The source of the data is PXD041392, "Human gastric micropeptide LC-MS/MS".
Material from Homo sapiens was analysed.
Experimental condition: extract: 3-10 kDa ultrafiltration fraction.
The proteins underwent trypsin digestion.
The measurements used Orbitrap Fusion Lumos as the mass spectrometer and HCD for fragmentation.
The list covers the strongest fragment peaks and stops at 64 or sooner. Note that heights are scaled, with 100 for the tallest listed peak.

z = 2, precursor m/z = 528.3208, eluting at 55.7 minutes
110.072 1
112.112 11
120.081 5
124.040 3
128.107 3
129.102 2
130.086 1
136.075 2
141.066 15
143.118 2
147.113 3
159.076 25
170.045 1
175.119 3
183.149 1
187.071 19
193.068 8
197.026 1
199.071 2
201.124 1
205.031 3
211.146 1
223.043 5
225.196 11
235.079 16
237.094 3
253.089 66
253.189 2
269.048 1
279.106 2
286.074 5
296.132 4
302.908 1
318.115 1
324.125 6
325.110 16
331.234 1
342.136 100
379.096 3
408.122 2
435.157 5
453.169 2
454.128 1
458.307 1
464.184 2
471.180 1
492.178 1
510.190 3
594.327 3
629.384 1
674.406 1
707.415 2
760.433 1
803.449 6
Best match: [+26.0157]-IIEETLALK, probability 0.40; anything else, probability 0.60
Peak labels:
110.072 1 n/a
112.112 11 a1
120.081 5 n/a
124.040 3 n/a
128.107 3 n/a
129.102 2 y1-H2O
130.086 1 y1-NH3
136.075 2 n/a
141.066 15 n/a
143.118 2 n/a
147.113 3 y1
159.076 25 n/a
170.045 1 n/a
175.119 3 n/a
183.149 1 n/a
187.071 19 n/a
193.068 8 n/a
197.026 1 n/a
199.071 2 n/a
201.124 1 n/a
205.031 3 n/a
211.146 1 n/a
223.043 5 n/a
225.196 11 a2
235.079 16 n/a
237.094 3 n/a
253.089 66 n/a
253.189 2 b2
269.048 1 n/a
279.106 2 n/a
286.074 5 n/a
296.132 4 n/a
302.908 1 n/a
318.115 1 n/a
324.125 6 n/a
325.110 16 n/a
331.234 1 y3
342.136 100 n/a
379.096 3 n/a
408.122 2 n/a
435.157 5 n/a
453.169 2 n/a
454.128 1 n/a
458.307 1 n/a
464.184 2 n/a
471.180 1 n/a
492.178 1 n/a
510.190 3 n/a
594.327 3 n/a
629.384 1 n/a
674.406 1 y6
707.415 2 n/a
760.433 1 n/a
803.449 6 y7